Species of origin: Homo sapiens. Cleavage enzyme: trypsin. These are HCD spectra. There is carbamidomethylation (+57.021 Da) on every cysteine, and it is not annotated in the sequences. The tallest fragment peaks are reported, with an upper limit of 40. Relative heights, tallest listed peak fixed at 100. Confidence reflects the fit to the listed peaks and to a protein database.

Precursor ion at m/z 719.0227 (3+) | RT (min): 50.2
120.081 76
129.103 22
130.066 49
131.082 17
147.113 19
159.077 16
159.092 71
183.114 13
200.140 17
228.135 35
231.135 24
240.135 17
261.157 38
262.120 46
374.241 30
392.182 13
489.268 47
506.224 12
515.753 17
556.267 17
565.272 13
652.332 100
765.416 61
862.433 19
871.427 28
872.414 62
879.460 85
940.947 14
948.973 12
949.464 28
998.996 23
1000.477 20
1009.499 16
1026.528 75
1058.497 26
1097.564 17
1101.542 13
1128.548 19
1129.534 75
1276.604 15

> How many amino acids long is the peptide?
The peptide has 18 residues.

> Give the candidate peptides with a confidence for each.
GTVDDRLN[+0.9840]WAFNLYDLNK
Est. probability: 0.99

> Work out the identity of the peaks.
147.11  y1
261.16  y2
131.08  y2++
374.24  y3
489.27  y4
652.33  y5
765.42  y6
879.46  y7
1026.53  y8
1097.56  y9
949.46  y15++
999.00  y16++
159.08  b2
872.41  b8
1058.50  b9
1129.53  b10
565.27  b10++
1276.60  b11
129.10  y1-H2O
862.43  y7-NH3
1009.50  y8-NH3
940.95  y15-NH3++
240.14  b3-H2O
556.27  b10-H2O++
1101.54  a10
200.14  internal NL-CO
228.14  internal NL
262.12  internal FN
392.18  internal LYD
506.22  internal NLYD
120.08  immonium F
159.09  immonium W

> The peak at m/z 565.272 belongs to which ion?
The identity of the m/z 565.272 peak is b10++: the first 10 residues (GTVDDRLNWA), charge 2+.

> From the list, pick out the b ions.
b2, b8, b9, b10 and b11.

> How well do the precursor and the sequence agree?
Error in ppm: +3.7 (calculated m/z 719.0200).

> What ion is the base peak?
The ion y5 accounts for m/z 652.332: the last 5 residues (YDLNK), charge 1+.